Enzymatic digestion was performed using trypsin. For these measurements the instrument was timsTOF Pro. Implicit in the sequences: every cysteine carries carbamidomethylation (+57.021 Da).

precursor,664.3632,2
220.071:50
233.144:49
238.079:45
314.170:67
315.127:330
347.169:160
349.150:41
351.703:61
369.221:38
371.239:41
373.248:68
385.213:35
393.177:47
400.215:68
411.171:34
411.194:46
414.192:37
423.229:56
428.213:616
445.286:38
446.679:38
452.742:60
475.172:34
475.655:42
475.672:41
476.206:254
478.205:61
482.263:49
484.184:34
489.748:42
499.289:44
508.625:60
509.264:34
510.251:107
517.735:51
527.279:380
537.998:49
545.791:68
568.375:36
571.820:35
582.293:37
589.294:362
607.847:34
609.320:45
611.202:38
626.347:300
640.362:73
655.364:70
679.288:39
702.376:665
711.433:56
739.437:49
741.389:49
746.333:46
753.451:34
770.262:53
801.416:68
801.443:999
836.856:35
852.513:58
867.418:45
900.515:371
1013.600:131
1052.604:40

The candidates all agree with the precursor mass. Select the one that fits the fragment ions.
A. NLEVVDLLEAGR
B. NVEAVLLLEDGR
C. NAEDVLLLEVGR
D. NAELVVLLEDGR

D, NAELVVLLEDGR. Count of matched b and y ions: 0 for A, 8 for B, 3 for C and 14 for D.

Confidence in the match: near certain, 99%
What each peak is: {"int. AEL": 314.170, "b3": 315.127, "y3": 347.169, "a4": 400.215, "b4-NH3": 411.194, "b4": 428.213, "y4": 476.206, "a5": 499.289, "b5-H2O": 509.264, "b5-NH3": 510.251, "b5": 527.279, "y10^2": 571.820, "y5": 589.294, "b6-NH3": 609.320, "b6": 626.347, "parent-H2O^2": 655.364, "y6": 702.376, "a7": 711.433, "b7": 739.437, "y7": 801.443, "b8": 852.513, "y8": 900.515, "y9": 1013.600}